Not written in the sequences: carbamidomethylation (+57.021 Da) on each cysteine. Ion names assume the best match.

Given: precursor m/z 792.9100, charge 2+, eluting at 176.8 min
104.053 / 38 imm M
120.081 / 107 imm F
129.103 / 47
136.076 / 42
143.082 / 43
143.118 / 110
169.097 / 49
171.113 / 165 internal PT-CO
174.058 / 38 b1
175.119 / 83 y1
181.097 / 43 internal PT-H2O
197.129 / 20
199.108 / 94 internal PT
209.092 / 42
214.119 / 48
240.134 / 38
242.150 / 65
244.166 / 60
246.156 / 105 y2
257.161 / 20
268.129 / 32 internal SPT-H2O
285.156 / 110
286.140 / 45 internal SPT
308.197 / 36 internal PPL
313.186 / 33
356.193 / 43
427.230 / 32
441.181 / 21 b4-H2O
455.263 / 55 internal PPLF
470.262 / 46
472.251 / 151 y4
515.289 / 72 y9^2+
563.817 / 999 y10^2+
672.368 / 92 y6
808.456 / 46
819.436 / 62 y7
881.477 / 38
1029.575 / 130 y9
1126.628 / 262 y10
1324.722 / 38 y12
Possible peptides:
  (ac)-MSPTPPLFSLPEAR (99%)
Theoretical neutral mass: 1583.8018 Da
Mass error: +2.3 ppm
Explained intensity: 74%
Backbone bonds with an ion: 9 of 13
Protein match: THO complex subunit 1 (THOC1, Q96FV9)
Protein's organism: Homo sapiens

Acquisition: Organism of origin: Homo sapiens. Sample details: strain: K562; material: nuclear fraction; extract: total protein; method: nanoLC-MS/MS Q Exactive Plus, data-dependent. Proteolysis was carried out with trypsin. Dissociation method: HCD.